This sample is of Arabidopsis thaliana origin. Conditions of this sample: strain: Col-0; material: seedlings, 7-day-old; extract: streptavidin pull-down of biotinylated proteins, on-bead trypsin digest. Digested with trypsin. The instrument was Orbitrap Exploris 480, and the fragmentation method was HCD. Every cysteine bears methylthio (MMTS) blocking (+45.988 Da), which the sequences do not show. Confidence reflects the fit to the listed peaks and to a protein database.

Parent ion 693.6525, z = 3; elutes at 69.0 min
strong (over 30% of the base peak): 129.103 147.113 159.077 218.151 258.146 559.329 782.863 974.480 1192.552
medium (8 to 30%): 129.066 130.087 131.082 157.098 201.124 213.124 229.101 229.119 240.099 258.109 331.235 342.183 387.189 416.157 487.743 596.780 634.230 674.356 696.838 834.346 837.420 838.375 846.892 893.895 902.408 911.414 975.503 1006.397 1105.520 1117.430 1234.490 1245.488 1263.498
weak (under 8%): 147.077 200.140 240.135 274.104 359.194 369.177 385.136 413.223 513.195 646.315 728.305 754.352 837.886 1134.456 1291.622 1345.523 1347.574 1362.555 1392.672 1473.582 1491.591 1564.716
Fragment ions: 559.329 y5, 159.077 b2, 218.151 y2, 129.103 y1-H2O, 782.863 y14^2+, 1192.552 y10, 258.146 b3, 974.480 y8, 147.113 y1, 838.375 y15-NH3^2+, 837.420 y7, 911.414 y16^2+, 229.119 internal VE, 131.082 a2, 240.099 internal EQ-H2O, 201.124 y2-NH3, 596.780 y10^2+, 331.235 y3, 902.408 y16-H2O^2+, 130.087 y1-NH3, 387.189 b4, 696.838 y12^2+, 674.356 y6, 1105.520 y9, 487.743 y8^2+, 846.892 y15^2+, 229.101 internal PM, 258.109 internal EQ, 157.098 internal GV, 342.183 internal PMI, 416.157 internal HYD, 1291.622 y11, 413.223 internal PMIA, 837.886 y15-H2O^2+, 200.140 y2-H2O, 1564.716 y14, 646.315 y11^2+, 274.104 internal GDT, 240.135 b3-H2O, 754.352 y13^2+, 359.194 a4, 369.177 b4-H2O, 1392.672 y12
Suggested sequence: TGVEQGDTVSMHYDPMIAK - 99%
Molecular formula: C88H139N23O31S2
Theoretical neutral mass: 2077.9449 Da
Precursor mass error: -4.4 ppm
Share of listed intensity explained: 81%
Cleavages seen: 16 of 18
Cleavage: one end was not made by the enzyme
Residues whose order the peaks leave open: T1-G2, P15-M16